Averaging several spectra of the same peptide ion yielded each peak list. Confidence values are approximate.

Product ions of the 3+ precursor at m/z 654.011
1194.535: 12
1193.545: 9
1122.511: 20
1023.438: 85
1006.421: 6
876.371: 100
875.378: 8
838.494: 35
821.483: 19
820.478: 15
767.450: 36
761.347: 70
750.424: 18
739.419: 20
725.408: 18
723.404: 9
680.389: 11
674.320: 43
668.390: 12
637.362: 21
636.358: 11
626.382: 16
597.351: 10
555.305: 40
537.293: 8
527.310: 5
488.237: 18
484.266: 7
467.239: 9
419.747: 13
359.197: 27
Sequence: QLELAVLAVFDSWESPR
Est. probability: 99%
Alternatives: none
Mods: none; Chemical formula: C90H138N22O27; Backbone bonds with an ion: 10 of 16; Protein: Pyruvate, phosphate dikinase 2 (PPDK2, Q42368); Order not shown by the fragments: Q1-L4, V6-L7, S15-R17
Fragment matches:
876.371  y7
1023.438  y8
761.347  y6
674.320  y5
555.305  b5
767.450  b7
838.494  b8
359.197  y3
637.362  b6-NH3
1122.511  y9
821.483  b8-NH3
488.237  y4
750.424  b7-NH3
820.478  b8-H2O
1194.535  y10 isotope
636.358  b6-H2O
467.239  b4-NH3
1193.545  y10
537.293  b5-H2O
484.266  b4
1006.421  y8-NH3
527.310  a5

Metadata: Derived from Zea mays. Ions fragmented via CID.